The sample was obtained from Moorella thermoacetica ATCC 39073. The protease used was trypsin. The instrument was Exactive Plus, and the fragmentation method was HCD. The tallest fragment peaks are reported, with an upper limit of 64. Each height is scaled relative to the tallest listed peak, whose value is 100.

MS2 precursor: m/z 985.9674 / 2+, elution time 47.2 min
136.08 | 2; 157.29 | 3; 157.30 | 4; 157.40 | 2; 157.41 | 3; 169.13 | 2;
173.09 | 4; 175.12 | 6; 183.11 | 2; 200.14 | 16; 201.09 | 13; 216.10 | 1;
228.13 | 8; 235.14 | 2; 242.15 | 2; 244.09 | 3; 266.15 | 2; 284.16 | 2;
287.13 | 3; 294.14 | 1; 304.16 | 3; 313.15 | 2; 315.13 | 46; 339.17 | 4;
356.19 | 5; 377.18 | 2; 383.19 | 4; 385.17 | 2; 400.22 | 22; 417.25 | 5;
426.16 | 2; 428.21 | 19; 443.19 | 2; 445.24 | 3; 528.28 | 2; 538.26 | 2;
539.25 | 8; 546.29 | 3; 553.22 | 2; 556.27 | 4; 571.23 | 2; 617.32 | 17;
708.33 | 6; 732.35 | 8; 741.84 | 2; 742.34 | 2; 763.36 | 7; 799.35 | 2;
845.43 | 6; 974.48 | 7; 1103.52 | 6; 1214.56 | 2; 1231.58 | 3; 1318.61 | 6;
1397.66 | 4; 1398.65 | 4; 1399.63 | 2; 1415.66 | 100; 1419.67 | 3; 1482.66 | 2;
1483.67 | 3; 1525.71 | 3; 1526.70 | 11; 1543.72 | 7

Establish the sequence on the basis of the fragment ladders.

With m/z 985.9674 and charge 2+, the precursor has a neutral mass of 1969.920 Da.

Take water plus a proton (19.018) as the start and read the y series from the C-terminus:
y1 175.12: +156.10 = R
y2 304.16: +129.04 = E
y3 417.25: +113.09 = L/I
y4 546.29: +129.04 = E
y5 617.32: +71.03 = A
y6 732.35: +115.03 = D
y7 845.43: +113.08 = L/I
y8 974.48: +129.05 = E
y9 1103.52: +129.04 = E
y10 1231.58: +128.06 = Q
y11 1318.61: +87.03 = S
y12 1415.66: +97.05 = P
y13 1543.72: +128.06 = Q
Difference between MH+ and the last y ion: 427.21 = residues not identified by this step

b ions read from the N-terminal end; the starting point is a proton (1.007):
b2 201.09: +200.08 = possibly A + E (order not shown)
b3 315.13: +114.04 = N
b4 428.21: +113.08 = L/I
b5 556.27: +128.06 = Q

Sequence with mass gaps: <gap 200.08>NLQPSQEELDAELER. Each L may be isoleucine.

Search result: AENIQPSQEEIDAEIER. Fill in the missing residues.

AE weighs 200.080, for the gap of 200.08.
Its calculated mass is 1969.923 Da, and the precursor gives 1969.920.

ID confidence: high
Fragment annotation: y1+ 175.12, y2+ 304.16, y3+ 417.25, y4+ 546.29, y5+ 617.32, y6+ 732.35, y7+ 845.43, y8+ 974.48, y9+ 1103.52, y10+ 1231.58, y11+ 1318.61, y12+ 1415.66, y12++ 708.33, y13+ 1543.72, b2+ 201.09, b3+ 315.13, b4+ 428.21, b5+ 556.27, y3-NH3+ 400.22, y4-H2O+ 528.28, y10-NH3+ 1214.56, y12-H2O+ 1397.66, y12-NH3+ 1398.65, y13-H2O+ 1525.71, y13-NH3+ 1526.70, y13-H2O++ 763.36, b5-H2O+ 538.26, b5-NH3+ 539.25, a2+ 173.09, a3+ 287.13, internal NI-CO 200.14, internal SQ 216.10, internal NI 228.13, internal IQ 242.15, internal EN 244.09, internal QPS 313.15, internal NIQ 356.19, internal PSQEE 571.23